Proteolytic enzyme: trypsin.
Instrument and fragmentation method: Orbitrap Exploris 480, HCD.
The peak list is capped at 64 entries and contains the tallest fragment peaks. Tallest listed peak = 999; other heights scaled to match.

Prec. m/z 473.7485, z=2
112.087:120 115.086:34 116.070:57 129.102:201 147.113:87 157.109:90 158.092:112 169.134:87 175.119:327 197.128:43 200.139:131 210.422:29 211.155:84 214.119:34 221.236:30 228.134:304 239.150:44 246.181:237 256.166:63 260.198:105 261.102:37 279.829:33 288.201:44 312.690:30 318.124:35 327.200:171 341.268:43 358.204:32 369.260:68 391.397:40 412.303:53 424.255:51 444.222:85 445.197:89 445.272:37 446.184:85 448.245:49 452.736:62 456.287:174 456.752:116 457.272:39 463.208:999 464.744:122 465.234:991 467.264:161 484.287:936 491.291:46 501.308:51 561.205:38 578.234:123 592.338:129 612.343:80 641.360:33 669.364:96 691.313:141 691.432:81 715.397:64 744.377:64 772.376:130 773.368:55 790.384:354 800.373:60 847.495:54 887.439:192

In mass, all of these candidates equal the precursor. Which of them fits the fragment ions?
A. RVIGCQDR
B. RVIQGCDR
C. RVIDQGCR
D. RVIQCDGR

C = RVIDQGCR. Match counts for b and y ions: 6 for A, 6 for B, 10 for C and 6 for D.

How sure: very strong, 99%
What each peak is: {"imm(R-NH3)": 112.087, "y1-H2O": 157.109, "y1-NH3": 158.092, "y1": 175.119, "b2-NH3": 239.150, "y2-NH3": 261.102, "y3-NH3": 318.124, "a3": 341.268, "b3": 369.260, "y4-H2O": 445.197, "y4-NH3": 446.184, "y4": 463.208, "precursor-H2O++": 464.744, "precursor-NH3++": 465.234, "b4-NH3": 467.264, "b4": 484.287, "y5-NH3": 561.205, "y5": 578.234, "b5": 612.343, "b6": 669.364, "y6": 691.313, "a7": 744.377, "b7": 772.376, "y7-NH3": 773.368, "y7": 790.384}